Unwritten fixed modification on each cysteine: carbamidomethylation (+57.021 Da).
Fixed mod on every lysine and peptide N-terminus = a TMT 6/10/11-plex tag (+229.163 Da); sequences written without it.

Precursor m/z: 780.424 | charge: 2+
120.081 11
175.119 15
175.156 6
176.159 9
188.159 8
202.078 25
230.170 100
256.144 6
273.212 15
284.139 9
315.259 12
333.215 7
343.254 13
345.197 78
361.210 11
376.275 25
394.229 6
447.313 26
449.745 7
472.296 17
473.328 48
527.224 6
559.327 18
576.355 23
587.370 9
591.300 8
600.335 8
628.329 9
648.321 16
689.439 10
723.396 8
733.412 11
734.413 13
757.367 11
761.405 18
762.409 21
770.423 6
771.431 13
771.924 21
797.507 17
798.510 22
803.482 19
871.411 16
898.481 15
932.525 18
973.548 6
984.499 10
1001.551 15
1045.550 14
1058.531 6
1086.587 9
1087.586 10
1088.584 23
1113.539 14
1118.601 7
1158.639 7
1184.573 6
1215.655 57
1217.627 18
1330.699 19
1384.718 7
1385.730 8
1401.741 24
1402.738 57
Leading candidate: DPWENIEAK
Probability: 0.99
Molecular formula: C65[13C]8H112N14[15N]2O21
Cleavages seen: 8 of 8
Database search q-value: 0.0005
Measured neutral mass: 1558.833 Da
Residues the ladder does not order: none
Peaks accounted for:
230.17: tag ion
345.20: b1
1215.66: y8
447.31: y2
376.28: y1
576.36: y3
803.48: y5
559.33: y3-NH3
932.53: y6
871.41: b5
1113.54: b7
757.37: b4
689.44: y4
984.50: b6
628.33: b3
600.34: a3
1118.60: y7
527.22: int(PWEN)
1184.57: b8

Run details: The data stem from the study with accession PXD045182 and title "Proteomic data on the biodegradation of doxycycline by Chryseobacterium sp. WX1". The sample was prepared from Chryseobacterium sp. P567. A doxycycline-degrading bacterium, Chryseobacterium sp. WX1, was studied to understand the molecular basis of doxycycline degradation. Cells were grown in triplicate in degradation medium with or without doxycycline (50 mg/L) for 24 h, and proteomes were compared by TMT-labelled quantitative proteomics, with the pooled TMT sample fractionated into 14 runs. Recorded for this sample: strain: WX1; material: cells; time: 24 h; medium: doxycycline degradation medium. The proteins were cleaved with trypsin. Precursors were fragmented using HCD; instrument: Orbitrap Exploris 480.